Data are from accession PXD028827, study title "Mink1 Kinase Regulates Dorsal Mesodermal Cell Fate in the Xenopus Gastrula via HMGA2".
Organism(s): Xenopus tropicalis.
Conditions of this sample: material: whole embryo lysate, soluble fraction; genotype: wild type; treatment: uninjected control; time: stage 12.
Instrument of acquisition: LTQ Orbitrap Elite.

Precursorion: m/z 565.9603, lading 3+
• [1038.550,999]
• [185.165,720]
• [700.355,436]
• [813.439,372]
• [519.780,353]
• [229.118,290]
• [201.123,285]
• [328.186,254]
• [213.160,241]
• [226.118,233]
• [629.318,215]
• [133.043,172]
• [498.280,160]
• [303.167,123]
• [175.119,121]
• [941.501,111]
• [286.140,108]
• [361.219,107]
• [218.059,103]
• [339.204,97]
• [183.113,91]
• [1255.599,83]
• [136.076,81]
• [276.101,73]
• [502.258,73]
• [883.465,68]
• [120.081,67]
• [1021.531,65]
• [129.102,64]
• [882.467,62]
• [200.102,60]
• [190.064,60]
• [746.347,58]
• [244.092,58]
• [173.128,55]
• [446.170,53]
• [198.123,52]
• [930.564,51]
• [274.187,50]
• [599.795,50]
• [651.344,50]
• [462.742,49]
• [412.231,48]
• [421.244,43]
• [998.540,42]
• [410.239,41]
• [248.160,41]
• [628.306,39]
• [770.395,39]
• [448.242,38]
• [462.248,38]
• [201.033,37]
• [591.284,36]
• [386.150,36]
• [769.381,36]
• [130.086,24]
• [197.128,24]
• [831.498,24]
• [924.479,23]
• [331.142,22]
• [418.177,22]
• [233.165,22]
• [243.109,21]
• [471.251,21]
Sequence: VLDLGC(cam)PQLAMHSVR (very high)
PTMs: carbamidomethylation on C6
Elemental formula: C72H122N22O21S2
Matched intensity: 78%
Bonds covered: 12 of 14
Stretches of unproven order: V1-L2, M11-H12
Labelled peaks: 133.043 is Imm-C(cam); 175.119 is y1; 185.165 is a2; 190.064 is internal GC(cam)-CO; 198.123 is internal PQ-CO; 201.123 is internal LD-CO; 213.160 is b2; 218.059 is internal GC(cam); 226.118 is internal PQ; 229.118 is internal LD; 274.187 is y2; 286.140 is internal DLG; 328.186 is b3; 331.142 is internal LGC(cam); 339.204 is internal PQL; 361.219 is y3; 386.150 is internal C(cam)PQ; 410.239 is internal PQLA; 446.170 is internal DLGC(cam); 462.248 is y8-H2O 2+; 462.742 is y8-NH3 2+; 471.251 is y8 2+; 519.780 is y9 2+; 591.284 is y10-NH3 2+; 599.795 is y10 2+; 628.306 is y11 2+; 629.318 is y5; 700.355 is y6; 813.439 is y7; 924.479 is y8-NH3; 941.501 is y8; 1021.531 is y9-NH3; 1038.550 is y9; 1255.599 is y11